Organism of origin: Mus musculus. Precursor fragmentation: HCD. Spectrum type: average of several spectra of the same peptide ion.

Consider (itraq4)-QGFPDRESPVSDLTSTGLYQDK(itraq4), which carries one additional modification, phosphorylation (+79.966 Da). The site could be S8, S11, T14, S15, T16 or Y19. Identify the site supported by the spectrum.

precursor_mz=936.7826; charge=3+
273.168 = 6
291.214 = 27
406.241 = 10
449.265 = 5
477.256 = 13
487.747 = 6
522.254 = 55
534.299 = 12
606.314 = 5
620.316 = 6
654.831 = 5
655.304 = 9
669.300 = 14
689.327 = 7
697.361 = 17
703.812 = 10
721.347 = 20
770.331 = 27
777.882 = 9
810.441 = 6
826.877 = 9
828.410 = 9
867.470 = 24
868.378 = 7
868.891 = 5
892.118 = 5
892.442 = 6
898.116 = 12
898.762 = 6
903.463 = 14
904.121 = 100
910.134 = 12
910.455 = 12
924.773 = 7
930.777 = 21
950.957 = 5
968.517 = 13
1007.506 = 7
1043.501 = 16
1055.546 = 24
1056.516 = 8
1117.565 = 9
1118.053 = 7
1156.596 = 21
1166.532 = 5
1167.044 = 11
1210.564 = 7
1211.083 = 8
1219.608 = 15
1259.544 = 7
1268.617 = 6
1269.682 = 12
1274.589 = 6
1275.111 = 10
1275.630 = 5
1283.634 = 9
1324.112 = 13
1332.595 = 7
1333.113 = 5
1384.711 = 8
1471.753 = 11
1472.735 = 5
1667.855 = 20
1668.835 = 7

Ion(s) b10++ at 669.300, y12 at 1471.753 and y14 at 1667.855: match for S8, no match for S11. The fragment evidence, b12++ at 770.331, y9 at 1156.596 and y14 at 1667.855, agrees with S8 but not with T14. Ion(s) b12++ at 770.331, y8 at 1055.546 and y9 at 1156.596: match for S8, no match for S15. The peptide is (itraq4)-QGFPDRES(ph)PVSDLTSTGLYQDK(itraq4); the site is S8.

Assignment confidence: 0.99
Peak assignments:
904.121 → parent-H3PO4+++
522.254 → b8-H3PO4++
770.331 → b12++
291.214 → y1
867.470 → y6
1055.546 → y8
930.777 → parent-H2O+++
1156.596 → y9
1667.855 → y14
721.347 → b12-H3PO4++
697.361 → y4
1043.501 → b8-H3PO4
1219.608 → y21-H3PO4++
669.300 → b10++
477.256 → b3
968.517 → y7
534.299 → y3
1269.682 → y10
1471.753 → y12
1167.044 → y19++ M+1
406.241 → y2
703.812 → b11-H2O++
1117.565 → y19-H3PO4++
828.410 → b6-NH3
826.877 → b13++
777.882 → b13-H3PO4++
1211.083 → b21-H3PO4++ M+1
1384.711 → y11
689.327 → b5
1668.835 → y14 M+1
1210.564 → b21-H3PO4++
1118.053 → y19-H3PO4++ M+1
1007.506 → b18-H3PO4++
868.378 → b14-H2O++
1259.544 → b21++
273.168 → b1
620.316 → b10-H3PO4++
487.747 → b7++
810.441 → y5
449.265 → a3
868.891 → b14-NH3++
1166.532 → y19++
950.957 → b17-H3PO4++
1472.735 → y12 M+1